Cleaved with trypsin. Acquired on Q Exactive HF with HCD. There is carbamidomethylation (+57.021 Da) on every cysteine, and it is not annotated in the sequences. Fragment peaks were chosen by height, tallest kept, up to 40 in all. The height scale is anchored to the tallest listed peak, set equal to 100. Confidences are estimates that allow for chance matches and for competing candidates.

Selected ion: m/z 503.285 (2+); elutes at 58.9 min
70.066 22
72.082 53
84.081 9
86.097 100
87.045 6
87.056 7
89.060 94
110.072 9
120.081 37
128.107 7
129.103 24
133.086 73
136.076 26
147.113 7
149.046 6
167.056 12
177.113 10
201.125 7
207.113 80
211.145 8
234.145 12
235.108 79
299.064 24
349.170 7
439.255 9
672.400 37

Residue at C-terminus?
Lysine (K).

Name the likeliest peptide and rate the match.
- SFVPLLDSK | 0.99

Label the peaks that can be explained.
70.066: immonium P, 72.082: immonium V, 84.081: immonium K-NH3, 86.097: immonium L/I, 120.081: immonium F, 129.103: y1-H2O, 147.113: y1, 207.113: a2, 211.145: int(PL), 234.145: y2, 235.108: b2, 349.170: y3, 439.255: int(PLLD)

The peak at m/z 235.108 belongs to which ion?
m/z 235.108 is b2: the first 2 residues (SF), charge 1+.

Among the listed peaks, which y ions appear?
y1, y2 and y3.